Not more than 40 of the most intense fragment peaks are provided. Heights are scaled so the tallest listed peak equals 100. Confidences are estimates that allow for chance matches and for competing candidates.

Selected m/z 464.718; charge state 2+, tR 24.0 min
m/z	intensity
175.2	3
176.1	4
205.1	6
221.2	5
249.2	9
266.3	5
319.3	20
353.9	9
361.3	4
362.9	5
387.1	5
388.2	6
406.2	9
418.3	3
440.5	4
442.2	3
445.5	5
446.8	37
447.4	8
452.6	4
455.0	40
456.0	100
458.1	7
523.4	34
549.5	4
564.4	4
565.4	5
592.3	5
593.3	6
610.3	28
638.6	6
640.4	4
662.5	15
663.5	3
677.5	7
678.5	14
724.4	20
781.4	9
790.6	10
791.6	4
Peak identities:
175.2 y1+ +R
523.4 y5+
724.4 y7+ +NS
362.9 y7++
781.4 y8+ +G
205.1 b2+ +FG
406.2 b4+ +NS
353.9 y7-H2O++
388.2 b4-H2O+
319.3 y3+ or b3+
610.3 y6+ or b6+
456.0 prec-H2O++
Proposed sequence: FGNSGFGSR, confident
Modifications: none
Share of listed intensity explained: 52%
Backbone bonds with an ion: 4 of 8
Neutral mass: 927.421 Da
Residues the ladder does not order: N3-S4, G5-S8

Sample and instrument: Sample from Magallana gigas. The sample: material: gill mitochondria. Proteolysis: trypsin. Peptide fragmentation: CID. MS2 resolution: low (0.5 m/z tolerance).